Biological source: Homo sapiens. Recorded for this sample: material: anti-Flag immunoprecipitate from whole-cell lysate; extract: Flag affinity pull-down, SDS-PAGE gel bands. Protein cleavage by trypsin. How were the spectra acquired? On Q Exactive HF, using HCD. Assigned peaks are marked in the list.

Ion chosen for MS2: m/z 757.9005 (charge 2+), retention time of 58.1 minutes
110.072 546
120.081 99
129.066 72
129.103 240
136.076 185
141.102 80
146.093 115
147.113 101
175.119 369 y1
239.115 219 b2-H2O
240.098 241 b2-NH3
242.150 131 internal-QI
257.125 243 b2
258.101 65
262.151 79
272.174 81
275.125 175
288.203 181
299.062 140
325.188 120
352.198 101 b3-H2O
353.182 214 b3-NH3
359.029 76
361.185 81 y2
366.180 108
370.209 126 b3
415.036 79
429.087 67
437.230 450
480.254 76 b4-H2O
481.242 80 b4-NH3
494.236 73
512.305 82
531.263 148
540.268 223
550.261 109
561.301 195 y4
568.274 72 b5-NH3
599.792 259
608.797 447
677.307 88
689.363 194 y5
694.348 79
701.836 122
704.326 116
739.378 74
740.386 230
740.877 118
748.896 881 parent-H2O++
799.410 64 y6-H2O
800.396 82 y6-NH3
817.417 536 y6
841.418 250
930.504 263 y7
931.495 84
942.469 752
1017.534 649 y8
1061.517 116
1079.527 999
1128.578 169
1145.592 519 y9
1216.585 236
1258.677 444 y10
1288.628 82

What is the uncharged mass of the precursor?
Take the m/z, subtract 1.00728, multiply what remains by 2, and you get 1513.786 Da.

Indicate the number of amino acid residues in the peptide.
Residues: 12.

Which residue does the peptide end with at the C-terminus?
Residue: arginine (R).

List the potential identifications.
QQIQSIQQSIE(cam)R - 90%

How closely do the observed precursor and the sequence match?
Referenced to the computed m/z of 757.8997, the error is +1.0 ppm.

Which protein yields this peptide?
NHP2-like protein 1 (SNU13, P55769), residues 114 to 125.